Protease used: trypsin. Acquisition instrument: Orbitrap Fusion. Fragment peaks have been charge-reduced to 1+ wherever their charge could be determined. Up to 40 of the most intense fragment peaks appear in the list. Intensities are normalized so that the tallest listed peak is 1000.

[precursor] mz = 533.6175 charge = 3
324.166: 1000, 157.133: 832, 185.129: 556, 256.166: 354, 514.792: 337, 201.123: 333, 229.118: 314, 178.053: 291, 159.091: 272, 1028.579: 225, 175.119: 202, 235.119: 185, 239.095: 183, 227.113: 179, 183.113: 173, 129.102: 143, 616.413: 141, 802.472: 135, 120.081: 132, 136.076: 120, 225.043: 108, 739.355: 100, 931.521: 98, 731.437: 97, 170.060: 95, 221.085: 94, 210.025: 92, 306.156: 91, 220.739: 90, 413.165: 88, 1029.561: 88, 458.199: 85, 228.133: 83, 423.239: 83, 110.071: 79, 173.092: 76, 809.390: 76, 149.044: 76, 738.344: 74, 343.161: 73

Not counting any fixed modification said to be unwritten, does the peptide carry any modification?
No modifications to list.

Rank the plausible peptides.
LDLNDPEADSILKR - 0.99

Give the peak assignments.
514.79	y9^2
201.12	a2
229.12	b2
1028.58	y9
175.12	y1
616.41	y5
802.47	y7
931.52	y8
731.44	y6
413.17	int. DPEA
343.16	int. DLN